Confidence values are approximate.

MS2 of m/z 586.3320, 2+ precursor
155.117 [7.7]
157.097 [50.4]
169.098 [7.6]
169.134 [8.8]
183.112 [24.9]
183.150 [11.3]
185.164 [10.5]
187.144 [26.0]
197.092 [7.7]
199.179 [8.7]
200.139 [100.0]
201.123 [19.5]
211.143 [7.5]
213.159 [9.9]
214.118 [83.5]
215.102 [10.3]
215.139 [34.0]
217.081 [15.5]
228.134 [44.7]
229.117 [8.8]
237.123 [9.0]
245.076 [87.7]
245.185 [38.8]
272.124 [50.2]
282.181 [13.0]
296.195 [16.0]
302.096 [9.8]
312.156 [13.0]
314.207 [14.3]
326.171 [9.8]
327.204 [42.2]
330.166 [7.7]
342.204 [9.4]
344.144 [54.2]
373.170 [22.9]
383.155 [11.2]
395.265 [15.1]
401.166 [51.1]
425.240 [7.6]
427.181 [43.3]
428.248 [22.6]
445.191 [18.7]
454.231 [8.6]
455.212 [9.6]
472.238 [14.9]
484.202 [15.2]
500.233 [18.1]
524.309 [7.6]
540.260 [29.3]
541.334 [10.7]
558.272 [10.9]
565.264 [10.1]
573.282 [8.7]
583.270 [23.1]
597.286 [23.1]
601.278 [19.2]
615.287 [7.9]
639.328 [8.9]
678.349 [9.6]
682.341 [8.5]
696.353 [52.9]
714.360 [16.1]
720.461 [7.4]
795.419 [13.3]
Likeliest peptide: GVDEVTIVNIL [0.99]
Mods: none
Elemental formula: C52H90N12O18
Monoisotopic mass: 1170.6496 Da
Error: -0.1 ppm
Bond coverage: 7 of 10
From protein: Annexin A2 (ANXA2, P07355)
Residues: 50-60
Protein's organism: Homo sapiens
Precursor neutral mass: 1170.649 Da
Peptide ends: one end was not made by the enzyme
Residues the ladder does not order: G1-V2, V8-N9
Ions assigned:
344.144,int(VDE)
696.353,b7-H2O
401.166,b4
157.097,b2
272.124,b3
327.204,int(IVN)
245.185,y2
583.270,b6-H2O
373.170,a4
428.248,int(TIVN)
601.278,b6
445.191,int(DEVT)
500.233,b5
714.360,b7
296.195,int(VTI-H2O)
472.238,a5
314.207,int(VTI)
795.419,b8-H2O
312.156,int(EVT-H2O)
383.155,b4-H2O
342.204,y3-NH3
573.282,a6
330.166,int(EVT)

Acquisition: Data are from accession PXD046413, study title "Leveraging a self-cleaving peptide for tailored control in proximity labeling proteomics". The sample is from Homo sapiens. The sample: material: cells; extract: streptavidin pull-down of biotinylated proteins. The sample was digested using trypsin. MS/MS acquired on Q Exactive HF. These are deconvoluted peaks, so an ion of higher charge, the precursor included, can appear at its 1+ m/z.